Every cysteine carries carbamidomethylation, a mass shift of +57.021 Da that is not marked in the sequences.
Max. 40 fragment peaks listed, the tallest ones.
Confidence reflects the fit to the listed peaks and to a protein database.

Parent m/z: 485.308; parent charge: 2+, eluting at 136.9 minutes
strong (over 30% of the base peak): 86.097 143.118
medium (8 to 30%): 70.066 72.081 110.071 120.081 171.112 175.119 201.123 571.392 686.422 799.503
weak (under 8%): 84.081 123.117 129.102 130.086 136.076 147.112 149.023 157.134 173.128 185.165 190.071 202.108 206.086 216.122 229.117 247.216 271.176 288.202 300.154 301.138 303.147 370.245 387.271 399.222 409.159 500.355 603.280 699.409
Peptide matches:
#1 GLLN(+0.98)AIVIR, high, 99%
Modified residues: deamidation on N4 | Intensity explained: 66% | Stretches of unproven order: G1-L2
Annotated peaks:
86.097,imm L/I
143.118,a2
686.422,y6
571.392,y5
175.119,y1
72.081,imm V
799.503,y7
171.112,b2
201.123,LN(+0.98)-CO internal
500.355,y4
387.271,y3
300.154,LN(+0.98)A internal
271.176,y2-NH3
229.117,LN(+0.98) internal
288.202,y2
399.222,b4
370.245,y3-NH3

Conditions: The sample under study is from Schistosoma mansoni. Conditions of this sample: material: male head; time: adult, 45 days after mouse infection; sex: male. The digestion used trypsin.